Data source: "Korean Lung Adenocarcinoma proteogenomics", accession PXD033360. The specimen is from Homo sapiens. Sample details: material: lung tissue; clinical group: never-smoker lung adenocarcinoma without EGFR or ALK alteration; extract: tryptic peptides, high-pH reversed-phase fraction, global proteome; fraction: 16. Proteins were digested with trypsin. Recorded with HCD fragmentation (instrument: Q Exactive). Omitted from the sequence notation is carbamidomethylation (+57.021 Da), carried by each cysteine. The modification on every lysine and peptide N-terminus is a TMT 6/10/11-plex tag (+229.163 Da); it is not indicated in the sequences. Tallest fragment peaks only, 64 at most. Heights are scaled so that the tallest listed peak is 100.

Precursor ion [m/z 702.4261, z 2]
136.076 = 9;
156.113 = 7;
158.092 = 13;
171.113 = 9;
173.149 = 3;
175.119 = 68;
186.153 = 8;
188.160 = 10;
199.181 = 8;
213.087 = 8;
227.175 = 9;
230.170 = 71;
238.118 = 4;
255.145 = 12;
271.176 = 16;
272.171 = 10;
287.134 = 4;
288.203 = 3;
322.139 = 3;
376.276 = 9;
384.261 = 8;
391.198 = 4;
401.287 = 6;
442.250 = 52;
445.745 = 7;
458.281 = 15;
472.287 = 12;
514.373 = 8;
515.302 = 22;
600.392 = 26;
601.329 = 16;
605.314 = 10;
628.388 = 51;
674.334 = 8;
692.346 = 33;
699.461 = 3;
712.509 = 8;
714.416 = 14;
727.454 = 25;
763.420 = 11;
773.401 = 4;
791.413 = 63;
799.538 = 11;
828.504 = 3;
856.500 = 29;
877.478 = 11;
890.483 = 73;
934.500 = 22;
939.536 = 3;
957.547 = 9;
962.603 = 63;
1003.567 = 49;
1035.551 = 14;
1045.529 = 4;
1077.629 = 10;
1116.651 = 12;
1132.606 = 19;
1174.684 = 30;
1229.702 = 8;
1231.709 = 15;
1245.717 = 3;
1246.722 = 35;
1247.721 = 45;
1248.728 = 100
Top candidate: PDYSVVLLLR [0.99]
Elemental formula: C63[13C]4H111N14[15N]O17
Calculated mass: 1402.8387 Da
Precursor mass error: -0.7 ppm
Intensity explained: 50%
Cleavages seen: 9 of 9
Source protein: Albumin (ALB, P02768)
Position in protein: 363-372
Species: Homo sapiens
Peptide ends: one end was not made by the enzyme
Residues whose order the peaks leave open: none
Fragment assignments:
136.076 = 9 <imm(Y)>;
156.113 = 7 <unknown>;
158.092 = 13 <y1-NH3>;
171.113 = 9 <unknown>;
173.149 = 3 <unknown>;
175.119 = 68 <y1>;
186.153 = 8 <unknown>;
188.160 = 10 <unknown>;
199.181 = 8 <int. LL-CO>;
213.087 = 8 <unknown>;
227.175 = 9 <int. LL>;
230.170 = 71 <cleaved tag>;
238.118 = 4 <unknown>;
255.145 = 12 <unknown>;
271.176 = 16 <y2-NH3>;
272.171 = 10 <unknown>;
287.134 = 4 <unknown>;
288.203 = 3 <y2>;
322.139 = 3 <unknown>;
376.276 = 9 <unknown>;
384.261 = 8 <y3-NH3>;
391.198 = 4 <unknown>;
401.287 = 6 <y3>;
442.250 = 52 <b2>;
445.745 = 7 <unknown>;
458.281 = 15 <unknown>;
472.287 = 12 <unknown>;
514.373 = 8 <y4>;
515.302 = 22 <unknown>;
600.392 = 26 <unknown>;
601.329 = 16 <unknown>;
605.314 = 10 <b3>;
628.388 = 51 <unknown>;
674.334 = 8 <b4-H2O>;
692.346 = 33 <b4>;
699.461 = 3 <unknown>;
712.509 = 8 <y6>;
714.416 = 14 <unknown>;
727.454 = 25 <unknown>;
763.420 = 11 <a5>;
773.401 = 4 <b5-H2O>;
791.413 = 63 <b5>;
799.538 = 11 <y7>;
828.504 = 3 <unknown>;
856.500 = 29 <unknown>;
877.478 = 11 <unknown>;
890.483 = 73 <b6>;
934.500 = 22 <unknown>;
939.536 = 3 <unknown>;
957.547 = 9 <unknown>;
962.603 = 63 <y8>;
1003.567 = 49 <b7>;
1035.551 = 14 <unknown>;
1045.529 = 4 <unknown>;
1077.629 = 10 <y9>;
1116.651 = 12 <b8>;
1132.606 = 19 <unknown>;
1174.684 = 30 <unknown>;
1229.702 = 8 <unknown>;
1231.709 = 15 <unknown>;
1245.717 = 3 <unknown>;
1246.722 = 35 <unknown>;
1247.721 = 45 <unknown>;
1248.728 = 100 <unknown>